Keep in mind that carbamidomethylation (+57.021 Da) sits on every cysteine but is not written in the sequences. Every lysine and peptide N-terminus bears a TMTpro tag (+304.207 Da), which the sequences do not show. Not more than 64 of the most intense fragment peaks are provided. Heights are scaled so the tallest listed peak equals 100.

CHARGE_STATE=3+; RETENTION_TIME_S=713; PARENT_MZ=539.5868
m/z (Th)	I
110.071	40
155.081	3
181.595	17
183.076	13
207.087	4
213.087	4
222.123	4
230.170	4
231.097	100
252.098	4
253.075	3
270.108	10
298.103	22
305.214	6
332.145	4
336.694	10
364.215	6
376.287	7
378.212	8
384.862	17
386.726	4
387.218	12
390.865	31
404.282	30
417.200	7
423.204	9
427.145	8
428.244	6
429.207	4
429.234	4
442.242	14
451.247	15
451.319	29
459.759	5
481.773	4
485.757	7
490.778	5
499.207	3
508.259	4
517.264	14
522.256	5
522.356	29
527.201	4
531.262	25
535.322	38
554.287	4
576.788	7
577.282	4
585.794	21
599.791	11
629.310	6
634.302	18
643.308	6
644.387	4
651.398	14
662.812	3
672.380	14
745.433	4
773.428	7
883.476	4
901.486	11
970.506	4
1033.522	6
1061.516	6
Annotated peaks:
ion	m/z
y2 +PD	231.097
y3 +T	332.145
b1 +V	404.282
b2 +M	535.322
b3 +H	672.380
b3^2	336.694
b4 +T	773.428
b4^2	387.218
b5 +Q	901.486
b5^2	451.247
b6 +C	1061.516
b6^2	531.262
b7^2 +H	599.791
b8^2 +S	643.308
y2-H2O	213.087
b4-H2O^2	378.212
b5-H2O	883.476
b5-H2O^2	442.242
b6-H2O^2	522.256
b8-H2O^2	634.302
a1	376.287
a3	644.387
a4	745.433
a6	1033.522
int(HTQC)	527.201
immonium H	110.071
cleaved tag	305.214
Leading candidate: VMHTQCHSTPD
Match confidence: very high
Next best: nothing close
Precursor mass error: -1.3 ppm
Protein match: Alpha-2-HS-glycoprotein (Ahsg, P29699)
Precursor neutral mass: 1615.739 Da
Cleavage: one end was not made by the enzyme
Residues the ladder does not order: P10-D11

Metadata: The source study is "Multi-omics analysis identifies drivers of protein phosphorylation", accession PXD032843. Species of origin: Mus musculus. Sample conditions: strain: Collaborative Cross strains (mixed in multiplex); material: heart; treatment: fasted 6 hours; extract: Fe-NTA phosphopeptide enrichment; multiplexed samples: male and female mice of 58 Collaborative Cross strains plus pooled reference. Proteolysis was carried out with trypsin. Fragmentation by HCD.